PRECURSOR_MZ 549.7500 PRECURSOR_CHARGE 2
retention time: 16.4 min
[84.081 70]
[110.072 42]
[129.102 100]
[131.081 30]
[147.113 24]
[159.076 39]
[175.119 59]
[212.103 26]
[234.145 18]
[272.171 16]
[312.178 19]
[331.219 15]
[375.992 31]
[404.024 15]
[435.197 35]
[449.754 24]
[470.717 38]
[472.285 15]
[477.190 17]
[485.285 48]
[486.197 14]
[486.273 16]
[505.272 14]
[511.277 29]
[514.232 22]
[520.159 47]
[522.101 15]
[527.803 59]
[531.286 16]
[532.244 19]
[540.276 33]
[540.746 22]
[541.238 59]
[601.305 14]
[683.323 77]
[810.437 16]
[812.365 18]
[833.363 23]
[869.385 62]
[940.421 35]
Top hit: ASAGEGDQAHR
Est. probability: 0.99
Other contenders: none close
Modified residues: none
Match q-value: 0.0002
From protein: Synemin (SYNM, O15061)
Position in protein: 1507-1517
Taxon: Homo sapiens
Measured neutral mass: 1097.485 Da
Stretches of unproven order: G6-D7, Q8-A9
Matched peaks:
175.119 y1+
312.178 y2+
511.277 y4+
683.323 y6+
812.365 y7+
869.385 y8+
435.197 y8++
940.421 y9+
470.717 y9++
514.232 y10++
159.076 b2+
212.103 b3-H2O+
131.081 a2+
540.746 p-H2O++
541.238 p-NH3++
110.072 H immonium

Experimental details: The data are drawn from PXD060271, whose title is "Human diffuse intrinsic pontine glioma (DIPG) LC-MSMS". Biological source: Homo sapiens. Recorded for this sample: material: cells; extract: anti-Flag immunoprecipitation. Protease: trypsin. Which instrument and fragmentation? Q Exactive HF and HCD.